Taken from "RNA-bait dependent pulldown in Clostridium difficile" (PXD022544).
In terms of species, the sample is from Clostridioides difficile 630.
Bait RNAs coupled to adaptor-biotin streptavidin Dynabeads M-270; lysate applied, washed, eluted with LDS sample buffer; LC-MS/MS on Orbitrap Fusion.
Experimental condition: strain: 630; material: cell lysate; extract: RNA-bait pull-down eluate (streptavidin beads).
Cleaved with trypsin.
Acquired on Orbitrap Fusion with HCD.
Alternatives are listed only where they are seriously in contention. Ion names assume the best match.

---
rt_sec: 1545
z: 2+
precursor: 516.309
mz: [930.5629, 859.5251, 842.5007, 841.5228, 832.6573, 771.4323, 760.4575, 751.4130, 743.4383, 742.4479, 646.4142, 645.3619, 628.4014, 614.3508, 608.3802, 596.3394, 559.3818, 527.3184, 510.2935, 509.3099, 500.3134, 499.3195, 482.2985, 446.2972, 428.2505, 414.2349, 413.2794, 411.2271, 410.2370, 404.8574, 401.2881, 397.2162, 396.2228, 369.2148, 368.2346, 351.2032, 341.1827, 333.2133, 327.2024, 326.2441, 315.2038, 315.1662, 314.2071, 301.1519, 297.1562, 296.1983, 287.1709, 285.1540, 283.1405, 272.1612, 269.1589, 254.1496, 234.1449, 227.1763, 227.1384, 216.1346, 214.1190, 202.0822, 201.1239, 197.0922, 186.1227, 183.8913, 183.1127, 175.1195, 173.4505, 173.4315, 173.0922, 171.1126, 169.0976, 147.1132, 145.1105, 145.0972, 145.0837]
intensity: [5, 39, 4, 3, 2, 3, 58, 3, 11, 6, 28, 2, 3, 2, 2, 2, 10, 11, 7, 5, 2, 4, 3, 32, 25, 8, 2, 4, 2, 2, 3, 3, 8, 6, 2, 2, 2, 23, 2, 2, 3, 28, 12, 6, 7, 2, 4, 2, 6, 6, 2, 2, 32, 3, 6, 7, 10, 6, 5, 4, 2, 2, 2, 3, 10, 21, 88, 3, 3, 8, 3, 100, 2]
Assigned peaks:
147.1132: y1
234.1449: y2
333.2133: y3
446.2972: y4
559.3818: y5
646.4142: y6
760.4575: y7
859.5251: y8
930.5629: y9
173.0922: b2
272.1612: b3
216.1346: y2-H2O
315.2038: y3-H2O
628.4014: y6-H2O
742.4479: y7-H2O
841.5228: y8-H2O
842.5007: y8-NH3
254.1496: b3-H2O
145.0972: a2
171.1126: internal AV
183.1127: internal SI-H2O
186.1227: internal VN-CO
201.1239: internal SI
202.0822: internal NS
214.1190: internal VN
227.1763: internal IL
283.1405: internal VNS-H2O
285.1540: internal AVN
296.1983: internal SIL-H2O
297.1562: internal NSI-H2O
301.1519: internal VNS
314.2071: internal SIL
315.1662: internal NSI
326.2441: internal ILV
413.2794: internal SILV
414.2349: internal VNSI
428.2505: internal NSIL
Leading candidate: TAVNSILVSK (0.99)
PTMs: none; Elemental formula: C45H82N12O15; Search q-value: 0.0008; Source protein: Aldehyde-alcohol dehydrogenase (adhE1, Q184F6); Residues: 232-241; Taxon: Clostridioides difficile; Observed mass: 1030.603 Da